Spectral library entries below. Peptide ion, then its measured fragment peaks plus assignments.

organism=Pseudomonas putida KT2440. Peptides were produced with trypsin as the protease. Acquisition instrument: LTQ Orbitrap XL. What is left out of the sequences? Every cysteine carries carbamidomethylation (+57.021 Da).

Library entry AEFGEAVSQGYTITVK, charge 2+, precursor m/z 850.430
```
120.081(239) "immonium F"
147.113(108) "y1"
173.091(69) "a2"
201.086(365) "b2"
205.096(30) "int(FG)"
234.145(61)
258.109(183) "int(GEA)"
334.140(169) "int(EFG)"
347.228(265) "y3"
405.176(269) "b4"
561.359(34) "y5"
605.258(111) "b6"
781.445(263) "y7"
909.494(63) "y8"
996.531(999) "y9"
1095.600(383) "y10"
1166.634(334) "y11"
1352.703(153) "y13"
1353.682(30)
```
ID confidence: 0.98